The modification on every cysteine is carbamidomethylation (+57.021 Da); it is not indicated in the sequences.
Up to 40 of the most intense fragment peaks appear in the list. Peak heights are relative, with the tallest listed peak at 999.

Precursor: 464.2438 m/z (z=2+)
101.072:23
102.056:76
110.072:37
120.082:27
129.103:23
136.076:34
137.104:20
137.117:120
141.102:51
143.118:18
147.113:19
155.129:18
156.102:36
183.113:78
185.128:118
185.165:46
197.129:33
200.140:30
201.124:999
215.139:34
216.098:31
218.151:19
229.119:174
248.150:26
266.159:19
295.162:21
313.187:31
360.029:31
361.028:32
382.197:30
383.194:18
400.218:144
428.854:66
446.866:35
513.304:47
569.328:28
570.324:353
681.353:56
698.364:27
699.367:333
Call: DLEGLSQR[+10.0083] (0.99)
Mods: a heavy SILAC label on R8; Chemical formula: C31[13C]6H64N8[15N]4O15; Theoretical neutral mass: 926.4697 Da; Mass error: +3.6 ppm; Cleavages seen: 6 of 7; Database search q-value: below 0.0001; From protein: Myosin-9 (MYH9, P35579); Order not shown by the fragments: D1-L2
Fragment matches:
101.072,immonium Q
102.056,immonium E
185.128,y1
201.124,a2
216.098,SQ internal
229.119,b2
248.150,y4-H2O++
313.187,y2
383.194,y3-NH3
400.218,y3
513.304,y4
570.324,y5
681.353,y6-H2O
699.367,y6

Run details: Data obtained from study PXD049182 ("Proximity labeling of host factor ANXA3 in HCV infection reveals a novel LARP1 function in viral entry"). Recorded for this sample: organism: Homo sapiens; hepatitis C virus; strain: Huh7.5; material: cell lysate streptavidin pull-down; extract: biotinylated proteins, streptavidin enrichment, in-gel trypsin digest. Proteins were cut into peptides with trypsin. Run on Q Exactive, fragmented with HCD.